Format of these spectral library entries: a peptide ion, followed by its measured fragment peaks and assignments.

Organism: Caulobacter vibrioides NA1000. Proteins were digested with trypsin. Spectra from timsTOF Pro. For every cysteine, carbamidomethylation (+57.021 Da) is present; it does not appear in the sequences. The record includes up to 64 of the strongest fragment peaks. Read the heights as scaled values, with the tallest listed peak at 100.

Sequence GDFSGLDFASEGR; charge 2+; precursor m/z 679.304
Mz=781.349 | height=100 | ion=y7
Mz=666.320 | height=98 | ion=y6
Mz=519.255 | height=81 | ion=y5
Mz=951.455 | height=72 | ion=y9
Mz=1038.507 | height=70
Mz=662.304 | height=63
Mz=915.457 | height=58
Mz=667.343 | height=49
Mz=448.216 | height=40 | ion=y4
Mz=895.431 | height=33 | ion=y8 iso1
Mz=766.381 | height=31
Mz=894.435 | height=29 | ion=y8
Mz=334.137 | height=25
Mz=674.279 | height=23 | ion=b7-H2O
Mz=430.191 | height=22
Mz=593.281 | height=22 | ion=y11^2
Mz=692.291 | height=20 | ion=b7
Mz=233.143 | height=19
Mz=540.279 | height=19
Mz=818.450 | height=19
Mz=345.078 | height=18
Mz=652.880 | height=18
Mz=446.170 | height=18 | ion=b5-H2O
Mz=537.269 | height=18
Mz=286.353 | height=17
Mz=274.117 | height=17
Mz=326.711 | height=17
Mz=373.168 | height=16
Mz=584.774 | height=16 | ion=y11-NH3^2
Mz=1016.485 | height=16
Mz=560.260 | height=16
Mz=530.773 | height=16
Mz=232.136 | height=16
Mz=594.294 | height=16
Mz=246.092 | height=15
Mz=645.283 | height=15
Mz=572.171 | height=15
Mz=869.477 | height=15
Mz=476.227 | height=15 | ion=y9^2
Mz=573.266 | height=14
Mz=376.196 | height=14
Mz=433.204 | height=14
Mz=354.147 | height=14
Mz=499.762 | height=14
Mz=549.246 | height=14
Mz=361.153 | height=14
Mz=560.305 | height=13
Mz=624.784 | height=13
Mz=832.723 | height=13
Mz=353.140 | height=13
Mz=411.220 | height=13
Mz=425.242 | height=13
Mz=439.270 | height=13
Mz=467.226 | height=13 | ion=y9-H2O^2
Mz=661.010 | height=13
Mz=462.225 | height=13
Mz=577.270 | height=13
Mz=630.855 | height=13
Mz=670.321 | height=13
Mz=437.189 | height=13
Mz=546.214 | height=13
Mz=615.358 | height=12
Mz=512.727 | height=12
Mz=557.280 | height=12
Probability: 99%

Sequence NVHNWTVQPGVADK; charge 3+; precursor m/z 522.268
Mz=586.318 | height=100 | ion=y6
Mz=1451.654 | height=45
Mz=697.351 | height=28 | ion=y7-NH3
Mz=605.280 | height=24
Mz=734.336 | height=21 | ion=b6-H2O
Mz=752.354 | height=20 | ion=b6
Mz=833.402 | height=19 | ion=b7-H2O
Mz=568.310 | height=17 | ion=y6-H2O
Mz=1468.803 | height=16
Mz=753.335 | height=15
Mz=501.284 | height=15
Mz=851.422 | height=14 | ion=b7
Mz=465.220 | height=14 | ion=b4
Mz=440.210 | height=14
Mz=333.172 | height=12 | ion=y3
Mz=623.286 | height=12
Mz=333.191 | height=11
Mz=714.378 | height=10 | ion=y7
Mz=343.158 | height=10
Mz=519.249 | height=9
Mz=1120.462 | height=8
Mz=652.299 | height=8
Mz=951.399 | height=8
Mz=233.114 | height=8 | ion=b4^2
Mz=337.187 | height=7
Mz=846.367 | height=7
Mz=406.209 | height=7
Mz=432.248 | height=7 | ion=y4
Mz=620.291 | height=7
Mz=614.645 | height=7
Mz=489.262 | height=7 | ion=y5
Mz=778.400 | height=7
Mz=1119.466 | height=6
Mz=591.275 | height=6
Mz=645.299 | height=6
Mz=651.296 | height=6 | ion=b5
Mz=697.822 | height=6
Mz=805.408 | height=5
Mz=337.140 | height=5
Mz=420.062 | height=5
Mz=587.210 | height=5
Mz=678.293 | height=5
Mz=325.187 | height=5 | ion=int(VQP)
Mz=317.127 | height=5
Mz=421.716 | height=5
Mz=503.763 | height=5
Mz=622.273 | height=5
Mz=316.164 | height=5
Mz=703.829 | height=5
Mz=467.750 | height=5
Mz=358.167 | height=5
Mz=464.236 | height=5
Mz=494.659 | height=5
Mz=418.645 | height=5
Mz=417.205 | height=4 | ion=b7-H2O^2
Mz=548.244 | height=4
Mz=717.312 | height=4
Mz=797.353 | height=4
Mz=287.238 | height=4
Mz=301.630 | height=4
Mz=390.201 | height=4
Mz=699.320 | height=4
Mz=740.243 | height=4
Mz=270.143 | height=4
Probability: 99%